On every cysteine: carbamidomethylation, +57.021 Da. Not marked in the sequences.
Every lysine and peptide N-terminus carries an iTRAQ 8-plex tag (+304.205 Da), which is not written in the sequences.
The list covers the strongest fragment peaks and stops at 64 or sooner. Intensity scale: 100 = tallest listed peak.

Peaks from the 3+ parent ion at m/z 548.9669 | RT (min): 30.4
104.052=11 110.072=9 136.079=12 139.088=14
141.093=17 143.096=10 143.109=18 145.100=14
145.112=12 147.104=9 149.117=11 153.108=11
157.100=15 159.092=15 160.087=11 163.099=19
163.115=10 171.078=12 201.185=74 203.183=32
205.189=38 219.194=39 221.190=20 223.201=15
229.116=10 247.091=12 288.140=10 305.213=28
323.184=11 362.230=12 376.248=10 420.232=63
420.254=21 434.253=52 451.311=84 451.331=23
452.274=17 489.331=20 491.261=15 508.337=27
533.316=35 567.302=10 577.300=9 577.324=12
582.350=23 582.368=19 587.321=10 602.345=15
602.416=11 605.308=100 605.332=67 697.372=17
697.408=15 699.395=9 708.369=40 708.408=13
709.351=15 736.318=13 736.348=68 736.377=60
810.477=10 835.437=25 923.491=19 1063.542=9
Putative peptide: DAGGMVIDMK, probability 0.99
Mods: only the fixed ones | Molecular formula: C56[13C]14H121N17[15N]2O21S2 | Mass error: -2.9 ppm | Intensity explained: 26% | Bonds covered: 7 of 9 | Protein match: Nucleoporin Nup159/Nup146 N-terminal domain-containing protein (NUP214, A0ABI8AQ37) | Residues: 147-156 | Protein's organism: Felis catus | Precursor neutral mass: 1643.879 Da | Residues whose order the peaks leave open: V6-I7
Peak assignments: imm M 104.052 | b1 420.232 | y1 451.311 | b2 491.261 | y2 582.350 | b4 605.308 | y3 697.372 | b5 736.348 | b8 1063.542

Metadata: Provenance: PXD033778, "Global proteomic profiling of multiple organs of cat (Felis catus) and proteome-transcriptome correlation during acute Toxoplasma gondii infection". The sample was obtained from Felis catus. Sample details: time: 7 days post-infection. Peptides were produced with trypsin as the protease. The data come from TripleTOF 5600.